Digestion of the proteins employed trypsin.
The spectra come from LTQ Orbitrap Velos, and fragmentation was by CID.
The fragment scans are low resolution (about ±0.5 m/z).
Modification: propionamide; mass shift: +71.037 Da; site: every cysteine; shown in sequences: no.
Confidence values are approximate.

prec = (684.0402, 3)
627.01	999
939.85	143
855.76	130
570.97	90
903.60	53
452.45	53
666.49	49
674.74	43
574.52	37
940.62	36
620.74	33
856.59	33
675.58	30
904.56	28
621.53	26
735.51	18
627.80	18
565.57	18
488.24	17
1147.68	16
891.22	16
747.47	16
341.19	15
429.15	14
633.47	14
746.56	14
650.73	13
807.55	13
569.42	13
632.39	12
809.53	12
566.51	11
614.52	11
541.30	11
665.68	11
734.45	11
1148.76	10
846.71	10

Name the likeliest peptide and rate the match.
TAPAPQEKPVGAPANTVVFR, probability 99%

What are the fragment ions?
452.45 y8^2+, 570.97 y16^3+, 574.52 b12^2+, 627.01 y18^3+, 855.76 y16^2+, 903.60 y8, 904.56 y8 13C, 939.85 y18^2+, 1147.68 b12, 1148.76 b12 13C

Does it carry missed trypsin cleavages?
None.